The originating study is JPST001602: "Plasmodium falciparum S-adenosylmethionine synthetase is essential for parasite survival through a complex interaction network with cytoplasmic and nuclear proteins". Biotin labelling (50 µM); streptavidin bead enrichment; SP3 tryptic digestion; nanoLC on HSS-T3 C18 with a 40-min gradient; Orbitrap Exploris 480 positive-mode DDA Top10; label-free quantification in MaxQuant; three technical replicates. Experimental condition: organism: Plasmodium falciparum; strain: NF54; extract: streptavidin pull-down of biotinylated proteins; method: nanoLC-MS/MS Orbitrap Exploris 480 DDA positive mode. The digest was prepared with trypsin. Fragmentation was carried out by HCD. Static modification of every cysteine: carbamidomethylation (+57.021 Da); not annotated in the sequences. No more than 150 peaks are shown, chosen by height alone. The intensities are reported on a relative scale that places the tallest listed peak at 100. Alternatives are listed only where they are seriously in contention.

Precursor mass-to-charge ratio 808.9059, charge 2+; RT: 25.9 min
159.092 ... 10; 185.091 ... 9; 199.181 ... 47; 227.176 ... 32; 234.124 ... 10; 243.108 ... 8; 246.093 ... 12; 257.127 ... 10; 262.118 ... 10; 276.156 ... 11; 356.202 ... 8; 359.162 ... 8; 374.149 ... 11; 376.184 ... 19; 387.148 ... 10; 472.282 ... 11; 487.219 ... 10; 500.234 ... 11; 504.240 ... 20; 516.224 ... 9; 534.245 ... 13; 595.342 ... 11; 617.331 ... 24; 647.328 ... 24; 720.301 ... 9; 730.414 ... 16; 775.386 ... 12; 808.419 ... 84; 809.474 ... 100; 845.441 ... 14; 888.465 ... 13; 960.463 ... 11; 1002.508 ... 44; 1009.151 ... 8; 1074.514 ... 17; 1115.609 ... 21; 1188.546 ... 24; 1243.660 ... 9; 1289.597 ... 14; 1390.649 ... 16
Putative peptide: LLTTNNDDILQNDK (90%)
PTMs: none
Formula: C67H113N19O27
Error: -5.0 ppm
Matched intensity: 37%
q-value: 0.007
Residues the ladder does not order: N12-K14
Peaks accounted for:
mz,ion
376.184,y3
504.240,y4
617.331,y5
730.414,y6
845.441,y7
960.463,y8
1074.514,y9
1188.546,y10
1289.597,y11
1390.649,y12
227.176,b2
359.162,y3-NH3
487.219,y4-NH3
199.181,a2
243.108,QN internal